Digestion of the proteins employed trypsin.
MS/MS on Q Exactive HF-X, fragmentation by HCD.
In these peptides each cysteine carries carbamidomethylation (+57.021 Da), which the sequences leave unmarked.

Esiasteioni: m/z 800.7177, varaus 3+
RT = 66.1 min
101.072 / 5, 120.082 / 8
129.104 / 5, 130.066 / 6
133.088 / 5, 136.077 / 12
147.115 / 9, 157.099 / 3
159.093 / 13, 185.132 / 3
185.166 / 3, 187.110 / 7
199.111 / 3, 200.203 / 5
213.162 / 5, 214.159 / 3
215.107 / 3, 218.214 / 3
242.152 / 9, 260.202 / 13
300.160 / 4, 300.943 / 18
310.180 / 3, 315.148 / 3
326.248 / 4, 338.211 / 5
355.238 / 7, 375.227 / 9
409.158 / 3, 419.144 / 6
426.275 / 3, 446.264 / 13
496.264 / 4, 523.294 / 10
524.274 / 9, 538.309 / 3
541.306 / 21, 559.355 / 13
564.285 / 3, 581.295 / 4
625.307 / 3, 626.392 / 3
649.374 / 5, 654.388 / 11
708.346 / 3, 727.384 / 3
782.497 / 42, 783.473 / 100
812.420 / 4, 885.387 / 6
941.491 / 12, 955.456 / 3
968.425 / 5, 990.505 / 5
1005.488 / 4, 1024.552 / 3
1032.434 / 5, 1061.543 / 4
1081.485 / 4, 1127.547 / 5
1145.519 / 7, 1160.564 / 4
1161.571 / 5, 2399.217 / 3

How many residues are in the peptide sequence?
The peptide is 18 residues long.

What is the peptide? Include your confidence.
DVLAHLYEWQLM[Oxidation]MEEWYK
Confidence in the match: probable
Not ruled out: n/a

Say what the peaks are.
immonium Q	101.072
y1-H2O	129.104
immonium Y	136.077
y1	147.115
immonium W	159.093
a2	187.110
b2	215.107
y2	310.180
y3	496.264
b9^2	564.285
y4	625.307
b6	649.374
b7	812.420
y6	885.387
b8	941.491
y7-CH4SO	968.425
y7	1032.434
b9	1127.547
y8	1145.519

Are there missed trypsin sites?
No missed cleavages.

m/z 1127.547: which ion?
Ion b9 is the peak at m/z 1127.547: the first 9 residues (DVLAHLYEW), charge 1+.